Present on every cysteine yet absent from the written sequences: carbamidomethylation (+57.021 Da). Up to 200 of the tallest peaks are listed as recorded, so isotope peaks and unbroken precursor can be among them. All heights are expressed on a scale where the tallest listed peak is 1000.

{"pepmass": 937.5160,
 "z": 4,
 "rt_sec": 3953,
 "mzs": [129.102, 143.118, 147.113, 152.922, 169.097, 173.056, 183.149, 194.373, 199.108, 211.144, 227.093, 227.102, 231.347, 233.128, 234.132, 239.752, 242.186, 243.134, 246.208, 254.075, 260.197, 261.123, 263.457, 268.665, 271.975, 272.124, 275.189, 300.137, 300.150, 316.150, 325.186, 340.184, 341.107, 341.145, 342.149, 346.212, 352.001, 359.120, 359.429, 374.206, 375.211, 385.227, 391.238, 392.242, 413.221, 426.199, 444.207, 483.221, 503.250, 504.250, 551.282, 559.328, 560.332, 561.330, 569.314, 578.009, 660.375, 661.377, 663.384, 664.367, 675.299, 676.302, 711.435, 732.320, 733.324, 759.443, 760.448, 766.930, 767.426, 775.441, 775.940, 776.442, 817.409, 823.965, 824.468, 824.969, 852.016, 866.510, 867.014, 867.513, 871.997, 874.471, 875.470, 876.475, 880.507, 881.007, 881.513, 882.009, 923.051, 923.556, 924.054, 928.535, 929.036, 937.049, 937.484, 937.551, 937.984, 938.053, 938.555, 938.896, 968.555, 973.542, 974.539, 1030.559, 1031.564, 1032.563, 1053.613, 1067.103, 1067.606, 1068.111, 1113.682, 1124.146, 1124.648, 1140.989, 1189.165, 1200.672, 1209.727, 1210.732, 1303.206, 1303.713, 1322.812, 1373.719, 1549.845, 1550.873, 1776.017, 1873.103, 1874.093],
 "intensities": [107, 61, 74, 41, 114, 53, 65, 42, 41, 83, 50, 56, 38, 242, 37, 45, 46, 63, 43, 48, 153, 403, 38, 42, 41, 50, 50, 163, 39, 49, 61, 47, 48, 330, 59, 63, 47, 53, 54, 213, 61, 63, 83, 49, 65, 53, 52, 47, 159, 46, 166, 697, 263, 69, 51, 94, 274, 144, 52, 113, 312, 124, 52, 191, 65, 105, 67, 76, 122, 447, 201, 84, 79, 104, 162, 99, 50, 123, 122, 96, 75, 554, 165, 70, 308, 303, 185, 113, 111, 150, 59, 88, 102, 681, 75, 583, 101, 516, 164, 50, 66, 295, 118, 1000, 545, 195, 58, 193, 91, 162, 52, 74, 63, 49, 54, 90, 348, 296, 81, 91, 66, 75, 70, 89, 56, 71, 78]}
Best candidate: KITLQNGKLNVPENPIIPYIEGDGIGVDVTPAMLK
Confidence: near certain
Other candidates: n/a
Mods: none
Matched intensity: 70%
Organism: Escherichia coli
Peak identities:
147.113 → y1
260.197 → y2
391.238 → y3
559.328 → y5
660.375 → y6
759.443 → y7
874.471 → y8
973.542 → y9
1030.559 → y10
1200.672 → y12
242.186 → b2
1209.727 → b11
775.441 → b14++
823.965 → b15++
880.507 → b16++
1873.103 → b17
1067.103 → b19++
129.102 → y1-H2O
866.510 → b8-NH3
766.930 → b14-NH3++
871.997 → b16-NH3++
928.535 → b17-NH3++
169.097 → int PA
173.056 → int GD
183.149 → int PI-CO
199.108 → int TP
211.144 → int PI
227.102 → int PE
233.128 → int PY-CO
243.134 → int IE
261.123 → int PY
272.124 → int GVD
300.137 → int PAM
316.150 → int DVT
325.186 → int NPI
341.145 → int PEN
359.120 → int EGDG
374.206 → int IPY
413.221 → int PAML
503.250 → int PYIE
551.282 → int PENPI
664.367 → int PENPII
675.299 → int PYIEGD
234.132 → int PY-CO isotope
342.149 → int PEN isotope
375.211 → int IPY isotope
504.250 → int PYIE isotope
560.332 → y5 isotope
561.330 → y5 2nd isotope
661.377 → y6 isotope
676.302 → int PYIEGD isotope
760.448 → y7 isotope
767.426 → b14-NH3++ isotope
775.940 → b14++ isotope
776.442 → b14++ 2nd isotope
824.468 → b15++ isotope
824.969 → b15++ 2nd isotope
867.513 → b8-NH3 isotope
875.470 → y8 isotope
876.475 → y8 2nd isotope
881.007 → b16++ isotope
881.513 → b16++ 2nd isotope
882.009 → b16++ 3rd isotope
929.036 → b17-NH3++ isotope
974.539 → y9 isotope
1031.564 → y10 isotope
1032.563 → y10 2nd isotope
1067.606 → b19++ isotope
1068.111 → b19++ 2nd isotope
1210.732 → b11 isotope
1874.093 → b17 isotope

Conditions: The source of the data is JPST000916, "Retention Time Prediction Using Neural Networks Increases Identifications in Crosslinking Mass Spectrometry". Sample origin: Escherichia coli. Sample details: material: Fanconi anaemia monoubiquitin ligase complex; extract: SCX fractionation; fraction: SCX 17. Peptides were produced with trypsin as the protease. For these measurements the instrument was Q Exactive.